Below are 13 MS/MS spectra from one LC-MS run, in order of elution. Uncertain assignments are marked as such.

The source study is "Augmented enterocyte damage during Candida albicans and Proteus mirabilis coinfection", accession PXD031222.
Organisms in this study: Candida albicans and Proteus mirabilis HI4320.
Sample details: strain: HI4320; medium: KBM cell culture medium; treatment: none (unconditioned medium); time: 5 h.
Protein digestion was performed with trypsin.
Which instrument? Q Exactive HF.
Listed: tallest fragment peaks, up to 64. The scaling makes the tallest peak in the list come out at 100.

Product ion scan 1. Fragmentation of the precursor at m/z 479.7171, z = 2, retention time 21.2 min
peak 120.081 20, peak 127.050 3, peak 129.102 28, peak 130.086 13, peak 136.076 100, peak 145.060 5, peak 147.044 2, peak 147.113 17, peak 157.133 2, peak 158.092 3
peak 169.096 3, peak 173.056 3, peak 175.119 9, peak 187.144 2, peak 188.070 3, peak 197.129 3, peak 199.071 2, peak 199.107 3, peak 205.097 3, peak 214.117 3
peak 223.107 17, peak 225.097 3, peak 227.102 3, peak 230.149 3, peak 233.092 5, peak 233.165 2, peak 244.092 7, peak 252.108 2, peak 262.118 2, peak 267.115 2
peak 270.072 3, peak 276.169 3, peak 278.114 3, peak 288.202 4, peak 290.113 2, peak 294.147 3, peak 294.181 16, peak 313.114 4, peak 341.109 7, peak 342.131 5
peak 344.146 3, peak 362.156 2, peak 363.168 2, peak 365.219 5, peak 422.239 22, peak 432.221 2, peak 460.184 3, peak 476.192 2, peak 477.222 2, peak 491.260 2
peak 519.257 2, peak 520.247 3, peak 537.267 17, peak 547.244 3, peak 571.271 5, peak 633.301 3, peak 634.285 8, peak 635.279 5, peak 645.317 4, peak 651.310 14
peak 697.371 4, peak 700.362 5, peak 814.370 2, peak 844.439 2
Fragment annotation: 147.113 (y1+) | 294.181 (y2+) | 365.219 (y3+) | 422.239 (y4+) | 537.267 (y5+) | 651.310 (y6+) | 814.370 (y7+) | 145.060 (b2+) | 129.102 (y1-H2O+) | 130.086 (y1-NH3+) | 276.169 (y2-H2O+) | 634.285 (y6-NH3+) | 127.050 (b2-H2O+) | 290.113 (b3-H2O+) | 173.056 (int N(deam)G) | 244.092 (int N(deam)GA) | 278.114 (int YN) | 120.081 (immonium F) | 136.076 (immonium Y)
Leading candidate: GSYNN(deam)GAFK
Match probability: 99%
Also possible: n/a
Calculated mass: 957.4192 Da
Explained intensity: 65%
Protein: Outer membrane protein A (ompA, B4EVD6)
Observed mass: 957.420 Da
Order taken from the database: G1-S2

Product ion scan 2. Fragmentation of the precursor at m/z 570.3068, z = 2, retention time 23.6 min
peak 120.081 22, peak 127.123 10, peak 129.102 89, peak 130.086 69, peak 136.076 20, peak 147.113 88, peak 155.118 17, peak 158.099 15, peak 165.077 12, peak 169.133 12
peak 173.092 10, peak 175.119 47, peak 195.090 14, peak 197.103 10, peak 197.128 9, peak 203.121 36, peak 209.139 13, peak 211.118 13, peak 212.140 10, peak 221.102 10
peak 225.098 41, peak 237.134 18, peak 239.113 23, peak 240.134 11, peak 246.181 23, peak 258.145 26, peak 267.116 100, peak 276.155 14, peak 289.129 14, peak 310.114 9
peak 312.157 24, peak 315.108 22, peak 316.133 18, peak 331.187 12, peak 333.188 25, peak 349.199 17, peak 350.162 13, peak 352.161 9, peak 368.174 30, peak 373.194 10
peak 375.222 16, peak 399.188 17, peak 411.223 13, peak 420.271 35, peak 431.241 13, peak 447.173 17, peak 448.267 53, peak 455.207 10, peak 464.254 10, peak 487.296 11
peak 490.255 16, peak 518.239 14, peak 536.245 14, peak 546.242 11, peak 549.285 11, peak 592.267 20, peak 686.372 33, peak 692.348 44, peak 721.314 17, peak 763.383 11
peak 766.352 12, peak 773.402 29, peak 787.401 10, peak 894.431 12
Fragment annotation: 147.113 (y1+) | 246.181 (y2+) | 464.254 (y4+) | 692.348 (y6+) | 155.118 (b1+) | 212.140 (b2+) | 349.199 (b3+) | 448.267 (b4+) | 894.431 (b8+) | 129.102 (y1-H2O+) | 130.086 (y1-NH3+) | 773.402 (y7-H2O+) | 331.187 (b3-H2O+) | 431.241 (b4-NH3+) | 373.194 (b7-H2O++) | 127.123 (a1+) | 420.271 (a4+) | 316.133 (int PMS) | 447.173 (int PMSM) | 546.242 (int PMSMV)
Leading candidate: (+26)-KGHVPMSMVK
Match probability: 75%
Also possible: n/a
Observed mass: 1138.599 Da

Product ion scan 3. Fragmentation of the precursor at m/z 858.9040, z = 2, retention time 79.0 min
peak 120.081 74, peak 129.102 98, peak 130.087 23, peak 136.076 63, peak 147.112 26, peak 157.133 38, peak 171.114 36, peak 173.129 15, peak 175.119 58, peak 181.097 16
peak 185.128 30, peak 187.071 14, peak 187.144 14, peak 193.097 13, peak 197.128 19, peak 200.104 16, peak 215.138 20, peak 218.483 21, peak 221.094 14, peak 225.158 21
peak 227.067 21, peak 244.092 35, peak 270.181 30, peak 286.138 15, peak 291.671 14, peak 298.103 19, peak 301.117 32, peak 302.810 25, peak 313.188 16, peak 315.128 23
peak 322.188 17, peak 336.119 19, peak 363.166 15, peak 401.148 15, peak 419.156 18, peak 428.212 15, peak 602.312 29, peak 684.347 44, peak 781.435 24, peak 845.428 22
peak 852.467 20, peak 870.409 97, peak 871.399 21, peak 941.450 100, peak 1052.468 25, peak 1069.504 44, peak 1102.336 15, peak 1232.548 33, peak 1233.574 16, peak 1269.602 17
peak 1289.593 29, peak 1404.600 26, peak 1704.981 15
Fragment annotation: 175.119 (y1+) | 322.188 (y2+) | 684.347 (y5+) | 870.409 (y7+) | 941.450 (y8+) | 1069.504 (y9+) | 1232.548 (y10+) | 1289.593 (y11+) | 1404.600 (y12+) | 185.128 (b2+) | 313.188 (b3+) | 428.212 (b4+) | 1052.468 (y9-NH3+) | 157.133 (a2+) | 187.071 (int GE) | 193.097 (int GY-CO) | 200.104 (int AQ) | 221.094 (int GY) | 244.092 (int QN(deam)) | 315.128 (int AQN(deam)) | 336.119 (int N(deam)GY) | 363.166 (int YQA) | 120.081 (immonium F) | 136.076 (immonium Y)
Leading candidate: LAQN(deam)GYQAGEFTNFR
Match probability: 90%
Also possible: n/a
Calculated mass: 1715.7903 Da
Explained intensity: 56%
Protein: Flagellar hook protein FlgE (flgE, B4EYN6)
Observed mass: 1715.793 Da
Order taken from the database: L1-A2, G9-E10, F11-N13

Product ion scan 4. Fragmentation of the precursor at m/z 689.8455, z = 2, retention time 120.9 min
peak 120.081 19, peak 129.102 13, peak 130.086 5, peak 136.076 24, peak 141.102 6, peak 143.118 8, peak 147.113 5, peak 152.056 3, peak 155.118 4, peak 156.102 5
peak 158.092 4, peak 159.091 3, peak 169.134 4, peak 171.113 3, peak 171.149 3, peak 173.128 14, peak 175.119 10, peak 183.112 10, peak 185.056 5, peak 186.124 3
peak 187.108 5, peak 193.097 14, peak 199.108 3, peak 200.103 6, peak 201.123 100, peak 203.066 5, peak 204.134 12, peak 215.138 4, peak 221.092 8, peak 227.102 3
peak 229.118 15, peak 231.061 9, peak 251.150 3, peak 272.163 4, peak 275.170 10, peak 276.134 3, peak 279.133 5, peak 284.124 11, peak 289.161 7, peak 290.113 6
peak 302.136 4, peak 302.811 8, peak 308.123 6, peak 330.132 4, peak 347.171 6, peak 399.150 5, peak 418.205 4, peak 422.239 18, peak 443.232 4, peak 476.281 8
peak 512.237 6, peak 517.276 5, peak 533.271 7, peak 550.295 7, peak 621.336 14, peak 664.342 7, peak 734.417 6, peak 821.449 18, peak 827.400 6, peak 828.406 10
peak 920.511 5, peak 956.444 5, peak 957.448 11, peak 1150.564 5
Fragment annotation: 147.113 (y1+) | 204.134 (y2+) | 275.170 (y3+) | 422.239 (y4+) | 550.295 (y5+) | 621.336 (y6+) | 734.417 (y7+) | 821.449 (y8+) | 920.511 (y9+) | 1150.564 (y11+) | 229.118 (b2+) | 957.448 (b9+) | 129.102 (y1-H2O+) | 130.086 (y1-NH3+) | 186.124 (y2-H2O+) | 187.108 (y2-NH3+) | 533.271 (y5-NH3+) | 201.123 (a2+) | 200.103 (int AQ) | 203.066 (int N(deam)D-CO) | 231.061 (int N(deam)D) | 276.134 (int QF) | 284.124 (int DVS-H2O) | 302.136 (int DVS) | 347.171 (int AQF) | 418.205 (int AQFA) | 120.081 (immonium F)
Leading candidate: DLN(deam)DVSLAQFAGK
Match probability: 98%
Also possible: n/a
Calculated mass: 1377.6776 Da
Explained intensity: 58%
Protein: Thiol peroxidase (tpx, B4EWJ8)
Observed mass: 1377.676 Da
Order taken from the database: D1-L2, N3-D4

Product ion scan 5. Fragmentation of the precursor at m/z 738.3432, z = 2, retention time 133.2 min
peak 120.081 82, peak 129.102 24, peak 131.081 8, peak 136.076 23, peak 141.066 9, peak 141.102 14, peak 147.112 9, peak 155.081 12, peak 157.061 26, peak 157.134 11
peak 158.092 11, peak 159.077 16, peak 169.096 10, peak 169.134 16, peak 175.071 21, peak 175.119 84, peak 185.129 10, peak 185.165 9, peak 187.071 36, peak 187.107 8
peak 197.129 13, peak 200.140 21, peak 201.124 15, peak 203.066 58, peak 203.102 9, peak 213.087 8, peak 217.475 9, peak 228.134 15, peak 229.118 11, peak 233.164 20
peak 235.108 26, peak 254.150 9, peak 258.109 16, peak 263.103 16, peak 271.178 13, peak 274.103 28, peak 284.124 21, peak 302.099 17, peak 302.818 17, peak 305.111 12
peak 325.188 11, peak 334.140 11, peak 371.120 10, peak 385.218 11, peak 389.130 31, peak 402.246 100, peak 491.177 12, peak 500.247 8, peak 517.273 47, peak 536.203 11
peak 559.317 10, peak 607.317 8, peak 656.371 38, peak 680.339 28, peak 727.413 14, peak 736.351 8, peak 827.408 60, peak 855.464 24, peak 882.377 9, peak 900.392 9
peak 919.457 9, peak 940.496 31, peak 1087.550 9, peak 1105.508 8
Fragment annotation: 175.119 (y1+) | 402.246 (y3+) | 517.273 (y4+) | 680.339 (y5+) | 827.408 (y6+) | 940.496 (y7+) | 1087.550 (y8+) | 203.066 (b2+) | 274.103 (b3+) | 389.130 (b4+) | 536.203 (b5+) | 158.092 (y1-NH3+) | 271.178 (y2-NH3+) | 385.218 (y3-NH3+) | 500.247 (y4-NH3+) | 371.120 (b4-H2O+) | 175.071 (a2+) | 159.077 (int DA-CO) | 187.071 (int DA) | 200.140 (int NL-CO) | 228.134 (int NL) | 235.108 (int DF-CO) | 263.103 (int DF) | 302.099 (int DAD) | 334.140 (int ADF) | 120.081 (immonium F) | 136.076 (immonium Y)
Leading candidate: SDADFIFYN(deam)NLR
Match probability: 99%
Also possible: n/a
Calculated mass: 1474.6729 Da
Explained intensity: 63%
Protein: Tellurite resistance protein (terD, B4EW72)
Observed mass: 1474.672 Da
Order taken from the database: S1-D2, N10-L11

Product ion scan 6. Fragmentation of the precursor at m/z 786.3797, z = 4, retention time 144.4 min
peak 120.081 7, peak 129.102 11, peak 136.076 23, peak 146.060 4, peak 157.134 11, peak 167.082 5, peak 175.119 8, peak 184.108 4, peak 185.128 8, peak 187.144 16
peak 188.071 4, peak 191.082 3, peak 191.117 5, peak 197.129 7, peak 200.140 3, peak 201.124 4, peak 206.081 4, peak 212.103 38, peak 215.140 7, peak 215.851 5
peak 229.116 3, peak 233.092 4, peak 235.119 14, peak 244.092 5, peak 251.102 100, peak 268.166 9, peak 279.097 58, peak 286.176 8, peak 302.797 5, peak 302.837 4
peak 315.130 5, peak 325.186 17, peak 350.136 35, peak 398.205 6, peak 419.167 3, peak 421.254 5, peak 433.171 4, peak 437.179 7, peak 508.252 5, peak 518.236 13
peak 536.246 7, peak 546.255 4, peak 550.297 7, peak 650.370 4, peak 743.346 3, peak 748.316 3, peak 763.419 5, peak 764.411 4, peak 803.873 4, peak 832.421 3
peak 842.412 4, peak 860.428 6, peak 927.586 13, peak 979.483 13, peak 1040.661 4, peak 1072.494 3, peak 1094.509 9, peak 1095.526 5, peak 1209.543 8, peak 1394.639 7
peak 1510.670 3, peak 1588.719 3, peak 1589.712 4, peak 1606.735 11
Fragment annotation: 175.119 (y1+) | 421.254 (y3+) | 550.297 (y4+) | 325.186 (y5++) | 763.419 (y6+) | 979.483 (y8+) | 1094.509 (y9+) | 1209.543 (y10+) | 1394.639 (y12+) | 1606.735 (y14+) | 803.873 (y14++) | 536.246 (y14+++) | 860.428 (y23+++) | 279.097 (b2+) | 350.136 (b3+) | 1588.719 (y14-H2O+) | 1589.712 (y14-NH3+) | 546.255 (b5-H2O+) | 251.102 (a2+) | 157.134 (int AL-CO) | 184.108 (int PN-CO) | 185.128 (int AL) | 187.144 (int LT-CO) | 197.129 (int VP) | 201.124 (int VE-CO) | 212.103 (int PN) | 215.140 (int LT) | 229.116 (int VE) | 235.119 (int PH) | 244.092 (int EN) | 268.166 (int ALT-H2O) | 286.176 (int ALT) | 398.205 (int PN(deam)GK) | 437.179 (int PHDS) | 120.081 (immonium F) | 136.076 (immonium Y)
Leading candidate: DYALTLPNLPHDSVPN(deam)GKDDSENVEVFR
Match probability: 85%
Also possible: n/a
Calculated mass: 3141.4891 Da
Explained intensity: 78%
Protein: Serine--tRNA ligase (serS, B4EV93)
Observed mass: 3141.490 Da
Order taken from the database: D1-Y2, L4-T5, L6-V14, P15-N16, G17-K18, S21-E22, V26-F27

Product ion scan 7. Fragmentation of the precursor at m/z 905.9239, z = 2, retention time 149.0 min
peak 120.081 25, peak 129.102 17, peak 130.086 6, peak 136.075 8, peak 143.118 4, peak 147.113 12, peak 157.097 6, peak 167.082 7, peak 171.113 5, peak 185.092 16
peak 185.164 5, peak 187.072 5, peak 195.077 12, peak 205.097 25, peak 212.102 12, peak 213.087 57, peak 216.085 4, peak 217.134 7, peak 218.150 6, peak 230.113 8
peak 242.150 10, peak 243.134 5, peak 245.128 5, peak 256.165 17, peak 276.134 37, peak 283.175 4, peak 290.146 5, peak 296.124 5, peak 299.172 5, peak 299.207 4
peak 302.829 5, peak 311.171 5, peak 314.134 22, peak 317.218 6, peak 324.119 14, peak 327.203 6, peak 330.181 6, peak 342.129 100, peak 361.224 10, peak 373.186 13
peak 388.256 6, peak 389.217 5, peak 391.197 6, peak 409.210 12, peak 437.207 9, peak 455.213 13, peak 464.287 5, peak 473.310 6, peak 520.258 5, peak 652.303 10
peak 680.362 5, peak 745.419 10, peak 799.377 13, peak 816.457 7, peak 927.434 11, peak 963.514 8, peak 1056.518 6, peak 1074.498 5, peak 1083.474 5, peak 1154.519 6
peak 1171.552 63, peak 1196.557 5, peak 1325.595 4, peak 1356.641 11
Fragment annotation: 290.146 (y2+) | 652.303 (y5+) | 799.377 (y6+) | 927.434 (y7+) | 1074.498 (y8+) | 1171.552 (y9+) | 1356.641 (y11+) | 213.087 (b2+) | 342.129 (b3+) | 455.213 (b4+) | 1154.519 (y9-NH3+) | 195.077 (b2-H2O+) | 324.119 (b3-H2O+) | 185.092 (a2+) | 314.134 (a3+) | 143.118 (int LG-CO) | 171.113 (int LG) | 187.072 (int GE) | 217.134 (int PF-CO) | 243.134 (int EL) | 245.128 (int PF) | 276.134 (int FQ) | 299.172 (int LGQ) | 373.186 (int QPF) | 520.258 (int PFQF) | 120.081 (immonium F)
Leading candidate: (+26)-EGELGQPFQFTNFRD
Match probability: 85%
Also possible: n/a
Calculated mass: 1809.8322 Da
Explained intensity: 62%
Protein: Nucleotide-binding protein PMI0103 (PMI0103, B4EU40)
Observed mass: 1809.833 Da
Order taken from the database: E1-G2, G5-Q6, T11-F13, R14-D15

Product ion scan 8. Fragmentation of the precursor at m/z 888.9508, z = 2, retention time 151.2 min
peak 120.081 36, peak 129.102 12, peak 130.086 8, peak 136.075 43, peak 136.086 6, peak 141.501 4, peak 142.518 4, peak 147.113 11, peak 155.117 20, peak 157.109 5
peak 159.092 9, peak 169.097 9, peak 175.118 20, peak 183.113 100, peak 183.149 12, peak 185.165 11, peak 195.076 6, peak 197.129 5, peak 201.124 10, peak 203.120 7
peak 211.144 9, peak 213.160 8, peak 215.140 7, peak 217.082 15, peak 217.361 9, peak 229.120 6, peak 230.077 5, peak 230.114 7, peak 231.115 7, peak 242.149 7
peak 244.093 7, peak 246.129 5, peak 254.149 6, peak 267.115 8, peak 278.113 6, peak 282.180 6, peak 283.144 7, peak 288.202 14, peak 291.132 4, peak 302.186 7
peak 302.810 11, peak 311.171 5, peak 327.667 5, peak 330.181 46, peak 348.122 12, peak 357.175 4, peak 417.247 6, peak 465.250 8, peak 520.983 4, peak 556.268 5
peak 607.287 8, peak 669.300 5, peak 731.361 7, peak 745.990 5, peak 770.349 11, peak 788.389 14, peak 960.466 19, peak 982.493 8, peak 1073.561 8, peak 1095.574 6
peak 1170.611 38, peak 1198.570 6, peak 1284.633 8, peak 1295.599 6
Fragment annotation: 175.118 (y1+) | 288.202 (y2+) | 417.247 (y3+) | 731.361 (y6+) | 788.389 (y7+) | 960.466 (y9+) | 1073.561 (y10+) | 1170.611 (y11+) | 183.113 (b2+) | 330.181 (b3+) | 607.287 (b5+) | 157.109 (y1-H2O+) | 155.117 (a2+) | 302.186 (a3+) | 183.149 (int PL-CO) | 211.144 (int PL) | 230.114 (int ATG) | 278.113 (int YN) | 282.180 (int PLA) | 120.081 (immonium F) | 136.075 (immonium Y)
Leading candidate: (+26)-VGFYNPLATGNAEELR
Match probability: 85%
Also possible: n/a
Calculated mass: 1775.8842 Da
Explained intensity: 58%
Protein: Small ribosomal subunit protein bS16 (rpsP, B4EUW4)
Observed mass: 1775.887 Da
Order taken from the database: V1-G2, Y4-N5, A8-T9, N11-E13

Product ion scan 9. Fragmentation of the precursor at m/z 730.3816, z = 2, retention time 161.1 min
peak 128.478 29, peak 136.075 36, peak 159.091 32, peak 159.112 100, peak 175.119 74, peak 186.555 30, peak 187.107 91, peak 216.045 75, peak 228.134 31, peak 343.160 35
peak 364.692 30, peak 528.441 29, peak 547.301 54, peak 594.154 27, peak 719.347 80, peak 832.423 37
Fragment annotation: 175.119 (y1+) | 547.301 (y4+) | 719.347 (y6+) | 832.423 (y7+) | 187.107 (b2+) | 159.112 (a2+) | 228.134 (int LN) | 343.160 (int LND)
Leading candidate: SVLNDVLGDLMQR
Match probability: 90%
Also possible: n/a
Calculated mass: 1458.7501 Da
Explained intensity: 64%
Protein: Trigger factor (tig, B4EU52)
Observed mass: 1458.749 Da
Order taken from the database: S1-V2, L3-V6, G8-D9, L10-Q12

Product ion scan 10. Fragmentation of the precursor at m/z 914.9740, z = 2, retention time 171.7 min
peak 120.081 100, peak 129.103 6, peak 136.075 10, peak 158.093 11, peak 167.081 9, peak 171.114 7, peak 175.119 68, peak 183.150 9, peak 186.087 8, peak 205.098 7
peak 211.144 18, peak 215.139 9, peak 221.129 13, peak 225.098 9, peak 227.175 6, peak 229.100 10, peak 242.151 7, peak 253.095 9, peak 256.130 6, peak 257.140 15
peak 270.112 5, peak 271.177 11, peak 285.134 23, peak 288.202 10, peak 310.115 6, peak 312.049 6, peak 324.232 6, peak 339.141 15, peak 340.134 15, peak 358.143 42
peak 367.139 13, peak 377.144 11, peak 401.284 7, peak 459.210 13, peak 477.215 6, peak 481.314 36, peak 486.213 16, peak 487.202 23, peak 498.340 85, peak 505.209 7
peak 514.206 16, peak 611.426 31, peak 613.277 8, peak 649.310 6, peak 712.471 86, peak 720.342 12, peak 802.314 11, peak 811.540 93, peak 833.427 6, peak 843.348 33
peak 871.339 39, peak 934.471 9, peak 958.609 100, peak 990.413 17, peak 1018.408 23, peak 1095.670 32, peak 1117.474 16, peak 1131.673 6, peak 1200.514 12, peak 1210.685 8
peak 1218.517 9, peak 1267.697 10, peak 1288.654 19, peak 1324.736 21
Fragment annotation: 175.119 (y1+) | 288.202 (y2+) | 401.284 (y3+) | 498.340 (y4+) | 611.426 (y5+) | 712.471 (y6+) | 811.540 (y7+) | 958.609 (y8+) | 1095.670 (y9+) | 1210.685 (y10+) | 1324.736 (y12+) | 358.143 (b3+) | 505.209 (b4+) | 871.339 (b8+) | 1018.408 (b9+) | 1117.474 (b10+) | 1218.517 (b11+) | 158.093 (y1-NH3+) | 271.177 (y2-NH3+) | 481.314 (y4-NH3+) | 340.134 (b3-H2O+) | 487.202 (b4-H2O+) | 1200.514 (b11-H2O+) | 229.100 (a2+) | 477.215 (a4+) | 843.348 (a8+) | 990.413 (a9+) | 183.150 (int LP-CO) | 205.098 (int FG) | 211.144 (int LP) | 215.139 (int LT) | 225.098 (int DH-CO) | 227.175 (int LL) | 253.095 (int DH) | 257.140 (int HF-CO) | 285.134 (int HF) | 310.115 (int GDH) | 377.144 (int FGGD) | 120.081 (immonium F)
Leading candidate: C(pyrocam)LTFGGDHFVTLPLLR
Match probability: 70%
Also possible: n/a
Observed mass: 1827.933 Da

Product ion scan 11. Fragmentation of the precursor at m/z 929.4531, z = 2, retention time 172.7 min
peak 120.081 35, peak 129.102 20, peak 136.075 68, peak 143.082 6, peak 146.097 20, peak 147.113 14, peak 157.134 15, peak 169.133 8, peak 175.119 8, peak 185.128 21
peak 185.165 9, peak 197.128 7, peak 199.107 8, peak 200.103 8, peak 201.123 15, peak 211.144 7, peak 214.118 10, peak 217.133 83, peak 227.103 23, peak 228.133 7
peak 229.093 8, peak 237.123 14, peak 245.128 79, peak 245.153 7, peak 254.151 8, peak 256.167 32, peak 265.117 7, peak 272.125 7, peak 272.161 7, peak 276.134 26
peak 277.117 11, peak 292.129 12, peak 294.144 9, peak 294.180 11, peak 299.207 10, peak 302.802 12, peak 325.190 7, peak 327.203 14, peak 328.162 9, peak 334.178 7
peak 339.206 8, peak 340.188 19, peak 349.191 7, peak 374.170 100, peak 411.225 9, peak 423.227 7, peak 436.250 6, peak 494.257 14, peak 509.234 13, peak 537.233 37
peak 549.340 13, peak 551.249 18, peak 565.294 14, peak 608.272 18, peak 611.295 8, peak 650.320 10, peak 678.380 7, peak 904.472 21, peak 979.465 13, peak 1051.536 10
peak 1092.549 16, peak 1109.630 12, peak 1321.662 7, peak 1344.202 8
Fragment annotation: 147.113 (y1+) | 294.180 (y2+) | 423.227 (y3+) | 494.257 (y4+) | 565.294 (y5+) | 678.380 (y6+) | 904.472 (y8+) | 1051.536 (y9+) | 1321.662 (y12+) | 245.128 (b2+) | 374.170 (b3+) | 537.233 (b4+) | 608.272 (b5+) | 129.102 (y1-H2O+) | 146.097 (a1+) | 217.133 (a2+) | 509.234 (a4+) | 143.082 (int AA) | 157.134 (int LA-CO) | 185.128 (int LA) | 199.107 (int PE-CO) | 200.103 (int AQ) | 227.103 (int PE) | 256.167 (int LAA) | 272.125 (int AAE) | 276.134 (int QF) | 277.117 (int EF) | 340.188 (int PEL) | 411.225 (int PELA) | 120.081 (immonium F) | 136.075 (immonium Y)
Leading candidate: (+26)-FAEYAAQFPELAAEFK
Match probability: 90%
Also possible: n/a
Calculated mass: 1856.8985 Da
Explained intensity: 70%
Protein: Transketolase (tktA, B4EUH6)
Observed mass: 1856.892 Da
Order taken from the database: F1-A2, A6-Q7, P9-E10

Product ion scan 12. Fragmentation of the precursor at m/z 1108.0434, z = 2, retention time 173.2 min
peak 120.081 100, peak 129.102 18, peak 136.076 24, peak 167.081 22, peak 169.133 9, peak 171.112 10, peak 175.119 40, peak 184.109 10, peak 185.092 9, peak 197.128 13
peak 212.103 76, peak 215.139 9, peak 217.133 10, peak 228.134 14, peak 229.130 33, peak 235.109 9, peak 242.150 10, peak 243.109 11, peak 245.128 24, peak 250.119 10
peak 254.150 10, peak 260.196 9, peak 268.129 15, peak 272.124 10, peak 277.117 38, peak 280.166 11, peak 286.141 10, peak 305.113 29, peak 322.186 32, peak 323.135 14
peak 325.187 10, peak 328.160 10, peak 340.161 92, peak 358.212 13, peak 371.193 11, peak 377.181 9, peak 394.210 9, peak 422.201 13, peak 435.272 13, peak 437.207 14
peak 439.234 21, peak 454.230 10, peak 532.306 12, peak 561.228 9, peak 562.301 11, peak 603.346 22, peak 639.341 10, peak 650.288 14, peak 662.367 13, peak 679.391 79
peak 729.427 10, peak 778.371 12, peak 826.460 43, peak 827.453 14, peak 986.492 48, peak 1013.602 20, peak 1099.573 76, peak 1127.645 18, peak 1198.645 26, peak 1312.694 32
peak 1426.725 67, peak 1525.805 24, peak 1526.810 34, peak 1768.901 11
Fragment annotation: 175.119 (y1+) | 322.186 (y2+) | 435.272 (y3+) | 679.391 (y5+) | 826.460 (y6+) | 986.492 (y7+) | 1099.573 (y8+) | 1198.645 (y9+) | 1312.694 (y10+) | 1426.725 (y11+) | 1525.805 (y12+) | 561.228 (b5+) | 662.367 (y5-NH3+) | 184.109 (int PN-CO) | 212.103 (int PN) | 217.133 (int FP-CO) | 228.134 (int QV) | 243.109 (int NQ) | 245.128 (int FP) | 328.160 (int VNN) | 340.161 (int PNQ) | 358.212 (int PFI) | 120.081 (immonium F) | 1526.810 (y12+ M+1)
Leading candidate: SDFPNQVNNVLC(cam)FPFIFR as its M+1 isotope
Match probability: 98%
Also possible: n/a
Calculated mass: 2213.0728 Da
Explained intensity: 61%
Protein: NADP-dependent malic enzyme (maeB, B4EY66)
Observed mass: 2214.072 Da (M+1 peak)
Order taken from the database: S1-N5, P14-F15

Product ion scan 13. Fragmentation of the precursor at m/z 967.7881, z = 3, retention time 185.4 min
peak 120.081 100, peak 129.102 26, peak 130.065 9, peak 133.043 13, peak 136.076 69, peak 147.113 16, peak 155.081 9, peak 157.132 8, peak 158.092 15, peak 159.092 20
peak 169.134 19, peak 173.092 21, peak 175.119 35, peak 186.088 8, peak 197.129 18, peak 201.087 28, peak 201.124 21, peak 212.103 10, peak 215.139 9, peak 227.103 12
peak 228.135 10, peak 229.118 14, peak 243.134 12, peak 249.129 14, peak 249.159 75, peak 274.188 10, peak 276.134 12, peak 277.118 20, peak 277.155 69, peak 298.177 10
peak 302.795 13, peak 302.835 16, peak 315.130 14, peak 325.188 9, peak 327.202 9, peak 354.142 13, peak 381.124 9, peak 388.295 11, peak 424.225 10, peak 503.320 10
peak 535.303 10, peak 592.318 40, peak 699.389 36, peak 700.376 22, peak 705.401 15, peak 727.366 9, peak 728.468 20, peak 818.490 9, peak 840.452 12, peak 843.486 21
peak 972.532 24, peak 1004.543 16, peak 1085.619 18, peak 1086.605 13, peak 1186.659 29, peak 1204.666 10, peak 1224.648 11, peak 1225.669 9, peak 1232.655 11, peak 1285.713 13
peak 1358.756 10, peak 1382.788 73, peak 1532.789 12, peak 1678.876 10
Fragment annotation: 147.113 (y1+) | 388.295 (y3+) | 503.320 (y4+) | 1004.543 (y9+) | 1232.655 (y11+) | 1678.876 (y15+) | 201.087 (b2+) | 315.130 (b3+) | 129.102 (y1-H2O+) | 173.092 (a2+) | 381.124 (int GYC(cam)) | 120.081 (immonium F) | 133.043 (immonium C(cam)) | 136.076 (immonium Y) | 159.092 (immonium W)
Leading candidate: AENAN(deam)GWGYC(cam)VFAEVVEGMDVVDKIK
Match probability: 85%
Also possible: n/a
Calculated mass: 2900.3361 Da
Explained intensity: 29%
Protein: Peptidyl-prolyl cis-trans isomerase (ppiB, B4F1M7)
Observed mass: 2900.342 Da
Order taken from the database: A1-E2, A4-V11, F12-V15, V16-E17, G18-V22, K24-I25